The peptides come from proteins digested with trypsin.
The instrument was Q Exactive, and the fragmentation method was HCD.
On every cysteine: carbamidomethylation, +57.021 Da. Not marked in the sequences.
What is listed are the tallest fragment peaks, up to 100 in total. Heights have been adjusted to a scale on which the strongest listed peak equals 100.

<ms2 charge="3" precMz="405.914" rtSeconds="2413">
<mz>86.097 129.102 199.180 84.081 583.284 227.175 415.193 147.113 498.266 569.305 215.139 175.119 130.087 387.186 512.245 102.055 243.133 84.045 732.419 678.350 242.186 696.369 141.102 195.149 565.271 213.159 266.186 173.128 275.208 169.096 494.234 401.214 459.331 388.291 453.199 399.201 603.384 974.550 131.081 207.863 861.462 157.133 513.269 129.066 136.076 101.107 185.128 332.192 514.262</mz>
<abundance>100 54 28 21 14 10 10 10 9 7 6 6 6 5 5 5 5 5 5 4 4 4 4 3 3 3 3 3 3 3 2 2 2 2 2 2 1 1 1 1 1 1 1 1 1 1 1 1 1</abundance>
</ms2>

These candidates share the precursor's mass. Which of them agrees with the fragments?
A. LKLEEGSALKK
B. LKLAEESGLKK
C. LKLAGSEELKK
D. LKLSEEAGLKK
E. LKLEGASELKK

Chosen: A (LKLEEGSALKK). Ion types: b and y; matched: 9 for A, 6 for B, 6 for C, 6 for D and 7 for E.

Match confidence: high
Identified fragments: 84.045 = imm E-H2O; 84.081 = imm K-NH3; 86.097 = imm L/I; 101.107 = imm K; 102.055 = imm E; 129.102 = y(1)-H2O; 130.087 = y(1)-NH3; 147.113 = y(1); 242.186 = b(2); 275.208 = y(2); 388.291 = y(3); 459.331 = y(4); 603.384 = y(6); 732.419 = y(7); 861.462 = y(8); 974.550 = y(9)